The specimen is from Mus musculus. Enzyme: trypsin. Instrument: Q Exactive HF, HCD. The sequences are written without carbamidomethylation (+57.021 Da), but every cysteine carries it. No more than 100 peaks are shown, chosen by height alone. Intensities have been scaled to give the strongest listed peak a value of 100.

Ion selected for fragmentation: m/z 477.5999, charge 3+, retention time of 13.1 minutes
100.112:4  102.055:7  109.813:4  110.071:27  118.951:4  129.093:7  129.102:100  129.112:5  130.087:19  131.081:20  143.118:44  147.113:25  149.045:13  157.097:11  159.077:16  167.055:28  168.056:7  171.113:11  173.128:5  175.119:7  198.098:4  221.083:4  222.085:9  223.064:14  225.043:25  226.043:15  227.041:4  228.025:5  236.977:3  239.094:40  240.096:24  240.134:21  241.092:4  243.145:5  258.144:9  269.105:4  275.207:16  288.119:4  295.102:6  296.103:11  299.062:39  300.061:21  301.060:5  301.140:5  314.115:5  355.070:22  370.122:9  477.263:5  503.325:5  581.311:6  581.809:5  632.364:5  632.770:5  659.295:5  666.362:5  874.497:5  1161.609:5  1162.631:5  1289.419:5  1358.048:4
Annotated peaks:
y1 +K: 147.11
y2 +K: 275.21
y4 +VE: 503.33
y5 +E: 632.36
y7 +NK: 874.50
y10 +SAE: 1161.61
y10++: 581.31
y12++ +GI: 666.36
b2 +VG: 157.10
y1-NH3: 130.09
a2: 129.10
internal-GIS-H2O: 240.13
internal-GIS: 258.14
internal-SAE: 288.12
E immonium: 102.06
y10++ 13C: 581.81
Leading candidate: VGISAENKEVEKK - very strong
Modifications: none
Molecular formula: C61H107N17O22
Theoretical neutral mass: 1429.7777 Da
Precursor error: +0.1 ppm
Bond coverage: 8 of 12
Source protein: PSME3-interacting protein (Psme3ip1, Q91WE2)
Organism: Mus musculus